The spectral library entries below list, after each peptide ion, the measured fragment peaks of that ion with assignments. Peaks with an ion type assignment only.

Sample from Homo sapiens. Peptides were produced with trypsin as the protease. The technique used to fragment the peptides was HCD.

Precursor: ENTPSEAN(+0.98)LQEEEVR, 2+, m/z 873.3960
701.330 100 "y12++"
1017.482 79 "y8"
1401.648 76 "y12"
1088.523 59 "y9"
902.455 49 "y7"
244.093 35 "b2"
789.378 32 "y6"
742.847 27 "y13-H2O++"
661.318 23 "y5"
1304.622 23 "y11"
314.135 13 "internal PSE"
345.141 12 "b3"
1217.561 12 "y10"
751.846 12 "y13++"
385.173 11 "internal PSEA"
274.189 11 "y2"
327.130 11 "b3-H2O"
711.289 11 "b7-H2O"
296.124 10 "internal PSE-H2O"
226.083 8 "b2-H2O"
403.229 8 "y3"
532.275 7 "y4"
Certainty: near certain